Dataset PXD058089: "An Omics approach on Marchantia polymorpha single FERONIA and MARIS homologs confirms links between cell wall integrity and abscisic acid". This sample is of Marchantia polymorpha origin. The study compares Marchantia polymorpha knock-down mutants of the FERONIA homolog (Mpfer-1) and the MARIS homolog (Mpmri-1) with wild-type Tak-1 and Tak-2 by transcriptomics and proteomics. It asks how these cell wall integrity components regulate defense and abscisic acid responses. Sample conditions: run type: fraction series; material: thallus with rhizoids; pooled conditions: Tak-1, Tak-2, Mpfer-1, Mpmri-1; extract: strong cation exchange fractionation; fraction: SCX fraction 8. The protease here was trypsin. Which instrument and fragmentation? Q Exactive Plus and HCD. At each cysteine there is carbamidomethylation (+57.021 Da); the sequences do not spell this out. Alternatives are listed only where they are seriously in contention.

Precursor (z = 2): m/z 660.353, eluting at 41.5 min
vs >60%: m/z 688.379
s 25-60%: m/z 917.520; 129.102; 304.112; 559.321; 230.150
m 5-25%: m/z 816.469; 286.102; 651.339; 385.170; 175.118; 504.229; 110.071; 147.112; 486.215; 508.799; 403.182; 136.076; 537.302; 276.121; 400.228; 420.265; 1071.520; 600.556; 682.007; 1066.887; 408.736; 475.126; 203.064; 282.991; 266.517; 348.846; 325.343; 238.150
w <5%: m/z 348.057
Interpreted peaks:
175.118 → y1 +R
688.379 → y6
816.469 → y7 +K
408.736 → y7²⁺
917.520 → y8 +T
508.799 → y9²⁺ +V
559.321 → y10²⁺ +T
203.064 → b2 +SD
304.112 → b3 +T
403.182 → b4 +V
504.229 → b5 +T
400.228 → y7-NH3²⁺
286.102 → b3-H2O
385.170 → b4-H2O
486.215 → b5-H2O
276.121 → a3
651.339 → prec-H2O²⁺
230.150 → int TK
Potential peptides:
#1 SDTVTKPTALMR (almost certain, 99%)
Modified residues: none; Elemental formula: C55H98N16O19S; Calculated mass: 1318.6915 Da; Intensity explained: 75%; Bonds covered: 6 of 11; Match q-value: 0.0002; Precursor neutral mass: 1318.691 Da; Residues whose order the peaks leave open: S1-D2, P7-M11